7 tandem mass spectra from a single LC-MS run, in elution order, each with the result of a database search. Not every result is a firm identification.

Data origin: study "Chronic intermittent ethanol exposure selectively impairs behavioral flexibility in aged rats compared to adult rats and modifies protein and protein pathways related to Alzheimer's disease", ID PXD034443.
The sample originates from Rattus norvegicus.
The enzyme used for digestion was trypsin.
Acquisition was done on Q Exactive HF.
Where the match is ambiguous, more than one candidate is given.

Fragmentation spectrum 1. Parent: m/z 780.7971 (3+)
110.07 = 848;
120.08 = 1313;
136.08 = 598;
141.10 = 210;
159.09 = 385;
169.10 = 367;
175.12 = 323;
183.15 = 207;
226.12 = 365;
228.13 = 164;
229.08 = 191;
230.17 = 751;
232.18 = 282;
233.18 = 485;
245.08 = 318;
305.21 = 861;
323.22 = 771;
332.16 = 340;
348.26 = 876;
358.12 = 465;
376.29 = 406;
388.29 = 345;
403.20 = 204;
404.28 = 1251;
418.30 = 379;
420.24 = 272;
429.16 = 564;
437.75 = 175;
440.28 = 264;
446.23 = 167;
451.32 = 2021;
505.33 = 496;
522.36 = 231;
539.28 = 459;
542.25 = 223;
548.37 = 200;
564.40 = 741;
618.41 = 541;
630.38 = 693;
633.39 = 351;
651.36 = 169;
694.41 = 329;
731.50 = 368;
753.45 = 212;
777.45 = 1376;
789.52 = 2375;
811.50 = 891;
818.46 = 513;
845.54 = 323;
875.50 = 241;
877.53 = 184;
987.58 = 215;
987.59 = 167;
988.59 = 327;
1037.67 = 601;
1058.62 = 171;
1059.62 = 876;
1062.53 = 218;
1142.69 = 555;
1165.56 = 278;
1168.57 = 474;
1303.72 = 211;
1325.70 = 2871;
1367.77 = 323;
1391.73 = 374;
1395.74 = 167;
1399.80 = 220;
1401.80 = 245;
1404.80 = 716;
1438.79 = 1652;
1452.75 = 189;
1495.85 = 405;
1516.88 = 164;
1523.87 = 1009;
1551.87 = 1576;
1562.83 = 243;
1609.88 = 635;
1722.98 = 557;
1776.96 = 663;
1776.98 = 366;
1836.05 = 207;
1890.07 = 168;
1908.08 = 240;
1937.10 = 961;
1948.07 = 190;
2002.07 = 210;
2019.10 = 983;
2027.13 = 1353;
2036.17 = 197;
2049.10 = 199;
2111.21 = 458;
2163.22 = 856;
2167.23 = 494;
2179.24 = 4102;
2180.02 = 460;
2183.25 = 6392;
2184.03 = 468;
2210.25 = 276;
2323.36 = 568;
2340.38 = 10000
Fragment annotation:
* 451.32 = y1
* 564.40 = y2
* 789.52 = y4
* 1367.77 = y9
* 1495.85 = y11
* 1609.88 = y12
* 1722.98 = y13
* 1836.05 = y14
* 1937.10 = y15
* 404.28 = b1
* 505.33 = b2
* 618.41 = b3
* 731.50 = b4
* 845.54 = b5
* 1325.70 = b10
* 1438.79 = b11
* 1551.87 = b12
* 1776.98 = b14
* 1890.07 = b15
* 376.29 = a1
* 1523.87 = a12
* 2340.38 = prec
* 305.21 = tag ion
Interpretation: [TMTpro]-VTILNGASQDLIPQLK[TMTpro], carrying a sodium ion in place of a proton (+21.982 Da) at an undetermined site
Certainty: 90%
Competing matches: n/a

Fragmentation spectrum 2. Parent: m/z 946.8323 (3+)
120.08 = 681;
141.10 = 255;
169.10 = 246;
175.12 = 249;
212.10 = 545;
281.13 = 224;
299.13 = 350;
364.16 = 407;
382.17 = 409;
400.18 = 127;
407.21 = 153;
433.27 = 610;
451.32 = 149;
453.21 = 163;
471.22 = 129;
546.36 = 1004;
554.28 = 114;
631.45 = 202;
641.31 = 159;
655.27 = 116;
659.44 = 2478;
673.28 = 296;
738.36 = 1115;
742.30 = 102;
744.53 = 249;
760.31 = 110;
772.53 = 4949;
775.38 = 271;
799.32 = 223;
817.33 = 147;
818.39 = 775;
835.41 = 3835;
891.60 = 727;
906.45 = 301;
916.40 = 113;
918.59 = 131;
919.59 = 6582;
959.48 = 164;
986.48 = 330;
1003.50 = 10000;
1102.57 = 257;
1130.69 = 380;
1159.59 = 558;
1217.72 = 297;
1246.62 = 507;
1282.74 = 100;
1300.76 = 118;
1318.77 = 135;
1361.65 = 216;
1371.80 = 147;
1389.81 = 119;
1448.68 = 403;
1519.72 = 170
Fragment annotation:
* 175.12 = y1
* 407.21 = y3
* 554.28 = y4
* 641.31 = y5
* 738.36 = y6
* 835.41 = y7
* 906.45 = y8
* 1003.50 = y9
* 1102.57 = y10
* 1159.59 = y11
* 1246.62 = y12
* 1361.65 = y13
* 1448.68 = y14
* 1519.72 = y15
* 433.27 = b1
* 546.36 = b2
* 659.44 = b3
* 772.53 = b4
* 919.59 = b5
* 1130.69 = b7
* 1217.72 = b8
* 1318.77 = b9
* 1389.81 = b10
* 818.39 = y7-17
* 986.48 = y9-17
* 1300.76 = b9-18
* 1371.80 = b10-18
* 631.45 = a3
* 744.53 = a4
* 891.60 = a5
* 141.10 = internal PA-28
* 169.10 = internal PA
* 212.10 = internal PN
* 281.13 = internal PNS-18
* 299.13 = internal PNS
* 400.18 = internal PNST
* 471.22 = internal PNSTA
* 120.08 = Imm-F
Interpretation: [TMTpro]-QLLLFPNSTASDSGVPAPPSFTMR at M+1
Certainty: 99%
Competing matches: n/a
Mods: a TMTpro tag on the N-terminus
Elemental formula: C121[13C]7H202N30[15N]2O38S
Matched intensity: 93%

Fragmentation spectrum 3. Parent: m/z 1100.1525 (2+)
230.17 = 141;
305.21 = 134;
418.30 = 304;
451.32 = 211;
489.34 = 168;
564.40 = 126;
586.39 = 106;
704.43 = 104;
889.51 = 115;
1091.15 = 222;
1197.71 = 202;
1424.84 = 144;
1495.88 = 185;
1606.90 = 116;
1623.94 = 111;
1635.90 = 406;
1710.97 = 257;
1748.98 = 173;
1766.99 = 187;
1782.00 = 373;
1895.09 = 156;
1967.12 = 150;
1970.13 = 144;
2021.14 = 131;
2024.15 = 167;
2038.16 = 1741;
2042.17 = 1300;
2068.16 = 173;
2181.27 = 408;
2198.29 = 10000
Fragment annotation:
* 451.32 = y1
* 564.40 = y2
* 1197.71 = y8
* 1424.84 = y10
* 1495.88 = y11
* 1623.94 = y12
* 1710.97 = y13
* 1782.00 = y14
* 418.30 = b1
* 489.34 = b2
* 704.43 = b4
* 889.51 = b6
* 1635.90 = b13
* 1748.98 = b14
* 1606.90 = y12-17
* 1091.15 = prec-18^2
* 305.21 = tag ion
Interpretation: [TMTpro]-LASQANIAQVLAELK[TMTpro] + a sodium ion in place of a proton (+21.982 Da) (site open)
Certainty: 90%
Competing matches: n/a

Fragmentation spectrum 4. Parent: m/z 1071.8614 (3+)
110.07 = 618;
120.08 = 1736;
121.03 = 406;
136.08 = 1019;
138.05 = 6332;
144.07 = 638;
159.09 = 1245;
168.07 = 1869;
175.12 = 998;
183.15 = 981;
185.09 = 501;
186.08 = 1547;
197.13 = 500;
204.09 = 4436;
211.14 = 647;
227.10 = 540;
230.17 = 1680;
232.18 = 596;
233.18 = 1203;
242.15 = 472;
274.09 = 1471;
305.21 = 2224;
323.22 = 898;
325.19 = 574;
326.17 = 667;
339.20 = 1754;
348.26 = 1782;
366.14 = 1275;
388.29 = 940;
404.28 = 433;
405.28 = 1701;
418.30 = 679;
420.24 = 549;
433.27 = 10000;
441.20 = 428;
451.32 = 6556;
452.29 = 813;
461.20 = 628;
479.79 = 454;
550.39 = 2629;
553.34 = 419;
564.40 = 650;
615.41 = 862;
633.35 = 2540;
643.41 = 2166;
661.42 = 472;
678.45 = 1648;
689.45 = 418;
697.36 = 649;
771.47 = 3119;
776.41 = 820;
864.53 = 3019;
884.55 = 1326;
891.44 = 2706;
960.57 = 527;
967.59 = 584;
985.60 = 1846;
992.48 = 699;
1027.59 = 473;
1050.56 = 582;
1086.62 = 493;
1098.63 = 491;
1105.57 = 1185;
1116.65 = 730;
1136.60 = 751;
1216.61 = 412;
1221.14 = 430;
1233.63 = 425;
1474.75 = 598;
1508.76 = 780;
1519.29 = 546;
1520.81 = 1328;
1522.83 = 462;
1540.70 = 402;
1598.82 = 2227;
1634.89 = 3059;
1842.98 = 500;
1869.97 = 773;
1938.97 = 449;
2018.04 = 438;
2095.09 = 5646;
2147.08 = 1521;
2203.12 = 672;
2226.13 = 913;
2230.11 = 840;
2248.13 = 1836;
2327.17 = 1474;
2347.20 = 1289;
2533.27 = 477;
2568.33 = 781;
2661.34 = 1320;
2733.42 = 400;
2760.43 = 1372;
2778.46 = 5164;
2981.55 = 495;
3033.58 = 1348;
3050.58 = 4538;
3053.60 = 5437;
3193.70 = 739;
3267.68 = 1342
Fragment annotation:
* 175.12 = y1
* 992.48 = y8
* 1105.57 = y9
* 1233.63 = y10
* 1508.76 = y12
* 420.24 = b1
* 776.41 = b4
* 891.44 = b5
* 1216.61 = b8
* 120.08 = Imm-F
* 305.21 = tag ion
Interpretation: [TMTpro]-DNLEDPLDDTATVFQQLEQLC[Carbamidomethyl]TVSR at M+2
Certainty: 85%
Competing matches: n/a
Mods: a TMTpro tag on the N-terminus and carbamidomethylation on C21
Elemental formula: C130[13C]7H220N34[15N]2O50S
Matched intensity: 9%

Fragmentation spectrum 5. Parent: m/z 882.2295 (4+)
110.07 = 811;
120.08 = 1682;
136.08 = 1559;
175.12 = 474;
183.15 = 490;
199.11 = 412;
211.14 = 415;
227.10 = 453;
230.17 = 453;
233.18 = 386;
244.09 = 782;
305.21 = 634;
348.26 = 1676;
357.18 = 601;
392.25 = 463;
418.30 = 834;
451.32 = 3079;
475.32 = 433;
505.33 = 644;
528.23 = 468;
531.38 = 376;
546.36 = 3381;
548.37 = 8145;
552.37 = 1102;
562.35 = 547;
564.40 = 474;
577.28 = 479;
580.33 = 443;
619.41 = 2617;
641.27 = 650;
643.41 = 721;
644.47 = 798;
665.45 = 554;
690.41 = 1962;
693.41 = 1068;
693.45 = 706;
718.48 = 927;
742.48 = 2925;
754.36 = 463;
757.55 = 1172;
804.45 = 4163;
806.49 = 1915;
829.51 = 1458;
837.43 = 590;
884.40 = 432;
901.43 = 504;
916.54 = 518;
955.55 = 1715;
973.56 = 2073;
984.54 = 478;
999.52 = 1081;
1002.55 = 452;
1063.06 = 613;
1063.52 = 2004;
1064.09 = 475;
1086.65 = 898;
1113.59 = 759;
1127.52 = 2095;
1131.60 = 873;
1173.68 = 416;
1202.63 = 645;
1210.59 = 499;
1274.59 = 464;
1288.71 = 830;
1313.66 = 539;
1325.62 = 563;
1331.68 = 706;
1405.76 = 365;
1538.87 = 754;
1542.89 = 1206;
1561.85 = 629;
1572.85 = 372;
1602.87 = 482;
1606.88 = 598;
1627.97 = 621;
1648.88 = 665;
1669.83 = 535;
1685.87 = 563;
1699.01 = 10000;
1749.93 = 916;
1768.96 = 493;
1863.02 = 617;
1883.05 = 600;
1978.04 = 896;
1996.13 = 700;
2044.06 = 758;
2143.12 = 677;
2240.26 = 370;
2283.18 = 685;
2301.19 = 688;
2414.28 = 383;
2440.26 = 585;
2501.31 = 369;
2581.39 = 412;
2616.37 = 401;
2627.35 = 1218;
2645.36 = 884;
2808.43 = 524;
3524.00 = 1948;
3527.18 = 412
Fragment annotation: no assignments
Interpretation: not identified

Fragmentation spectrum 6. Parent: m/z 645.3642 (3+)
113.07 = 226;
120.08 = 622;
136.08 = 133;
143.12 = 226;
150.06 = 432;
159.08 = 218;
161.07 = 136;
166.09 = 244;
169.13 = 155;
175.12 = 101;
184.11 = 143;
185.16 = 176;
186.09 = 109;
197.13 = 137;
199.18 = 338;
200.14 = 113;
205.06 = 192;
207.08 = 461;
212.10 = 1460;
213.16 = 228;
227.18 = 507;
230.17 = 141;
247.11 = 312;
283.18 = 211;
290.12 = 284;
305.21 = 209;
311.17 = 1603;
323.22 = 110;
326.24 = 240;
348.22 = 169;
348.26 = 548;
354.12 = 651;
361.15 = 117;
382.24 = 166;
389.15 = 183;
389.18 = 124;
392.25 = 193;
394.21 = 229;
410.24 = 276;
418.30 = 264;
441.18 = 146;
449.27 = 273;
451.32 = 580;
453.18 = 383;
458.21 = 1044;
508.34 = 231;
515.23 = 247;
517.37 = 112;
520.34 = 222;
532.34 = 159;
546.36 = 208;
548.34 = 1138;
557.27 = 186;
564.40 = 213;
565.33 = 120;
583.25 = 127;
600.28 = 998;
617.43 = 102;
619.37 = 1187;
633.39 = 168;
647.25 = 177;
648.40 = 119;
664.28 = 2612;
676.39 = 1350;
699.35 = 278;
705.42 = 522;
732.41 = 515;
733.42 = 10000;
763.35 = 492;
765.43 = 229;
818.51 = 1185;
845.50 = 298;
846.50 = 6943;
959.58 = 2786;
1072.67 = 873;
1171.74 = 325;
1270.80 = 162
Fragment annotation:
* 150.06 = y1
* 207.08 = y2
* 354.12 = y3
* 453.18 = y4
* 664.28 = y6
* 763.35 = y7
* 392.25 = b1
* 449.27 = b2
* 548.34 = b3
* 619.37 = b4
* 676.39 = b5
* 733.42 = b6
* 846.50 = b7
* 959.58 = b8
* 1072.67 = b9
* 1171.74 = b10
* 1270.80 = b11
* 290.12 = y3-64
* 389.18 = y4-64
* 600.28 = y6-64
* 647.25 = y6-17
* 699.35 = y7-64
* 520.34 = a3
* 648.40 = a5
* 705.42 = a6
* 818.51 = a7
* 169.13 = internal VP-28
* 184.11 = internal PN-28
* 185.16 = internal LV-28
* 186.09 = internal AGG
* 197.13 = internal VP
* 199.18 = internal IL-28
* 205.06 = internal M[Oxidation]G
* 212.10 = internal PN
* 213.16 = internal LV
* 227.18 = internal IL
* 247.11 = internal VM[Oxidation]
* 311.17 = internal VPN
* 326.24 = internal LLV
* 361.15 = internal NVM[Oxidation]
* 410.24 = internal VVPN
* 458.21 = internal PNVM[Oxidation]
* 515.23 = internal PNVM[Oxidation]G
* 305.21 = tag ion
Interpretation: [TMTpro]-SGVAGGILLVVPNVM[Oxidation]GM
Certainty: 98%
Competing matches: n/a
Mods: a TMTpro tag on the N-terminus and oxidation on M15
Elemental formula: C79[13C]7H149N19[15N]2O24S2
Precursor mass error: +0.3 ppm
Matched intensity: 85%

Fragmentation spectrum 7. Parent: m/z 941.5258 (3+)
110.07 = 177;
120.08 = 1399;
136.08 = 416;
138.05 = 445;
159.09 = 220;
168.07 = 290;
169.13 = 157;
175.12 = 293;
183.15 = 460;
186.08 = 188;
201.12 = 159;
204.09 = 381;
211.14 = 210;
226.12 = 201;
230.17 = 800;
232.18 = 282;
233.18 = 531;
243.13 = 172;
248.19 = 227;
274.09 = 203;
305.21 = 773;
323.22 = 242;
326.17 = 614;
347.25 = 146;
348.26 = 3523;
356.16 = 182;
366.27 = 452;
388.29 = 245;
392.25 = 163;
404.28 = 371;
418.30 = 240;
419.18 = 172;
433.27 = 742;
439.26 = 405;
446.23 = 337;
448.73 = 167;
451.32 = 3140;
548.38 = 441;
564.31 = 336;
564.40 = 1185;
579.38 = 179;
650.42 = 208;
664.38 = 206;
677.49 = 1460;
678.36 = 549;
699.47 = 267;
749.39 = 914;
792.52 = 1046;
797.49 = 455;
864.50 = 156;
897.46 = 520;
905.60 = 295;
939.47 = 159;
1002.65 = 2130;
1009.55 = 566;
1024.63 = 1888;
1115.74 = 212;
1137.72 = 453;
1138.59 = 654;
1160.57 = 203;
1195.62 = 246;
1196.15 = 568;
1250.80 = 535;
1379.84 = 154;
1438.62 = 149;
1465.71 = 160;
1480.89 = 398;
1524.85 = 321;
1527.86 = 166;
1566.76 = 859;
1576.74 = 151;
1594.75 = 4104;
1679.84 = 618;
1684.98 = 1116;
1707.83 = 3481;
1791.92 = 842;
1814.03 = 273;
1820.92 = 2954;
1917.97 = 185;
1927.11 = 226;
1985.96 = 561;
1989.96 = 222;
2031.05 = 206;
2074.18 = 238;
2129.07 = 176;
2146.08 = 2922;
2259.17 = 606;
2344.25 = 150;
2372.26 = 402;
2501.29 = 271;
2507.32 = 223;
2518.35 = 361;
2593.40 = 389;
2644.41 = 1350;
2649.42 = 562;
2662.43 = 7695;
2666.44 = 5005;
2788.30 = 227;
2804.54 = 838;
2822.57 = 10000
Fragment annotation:
* 451.32 = y1
* 564.40 = y2
* 677.49 = y3
* 792.52 = y4
* 905.60 = y5
* 1002.65 = y6
* 1115.74 = y7
* 1379.84 = y9
* 1480.89 = y10
* 1684.98 = y12
* 1814.03 = y13
* 1927.11 = y14
* 2074.18 = y15
* 433.27 = b1
* 564.31 = b2
* 678.36 = b3
* 749.39 = b4
* 1009.55 = b6
* 1138.59 = b7
* 1195.62 = b8
* 1594.75 = b11
* 1707.83 = b12
* 1820.92 = b13
* 1917.97 = b14
* 2031.05 = b15
* 2146.08 = b16
* 2259.17 = b17
* 2372.26 = b18
* 1576.74 = b11-18
* 2129.07 = b16-17
* 1566.76 = a11
* 1679.84 = a12
* 2344.25 = a18
* 2822.57 = prec
* 326.17 = internal PID
* 439.26 = internal LPID
* 120.08 = Imm-F
* 305.21 = tag ion
Interpretation: [TMTpro]-QMNAFLEGFTELLPIDLIK[TMTpro] with a sodium ion in place of a proton (+21.982 Da) (unlocalised)
Certainty: 90%
Competing matches: n/a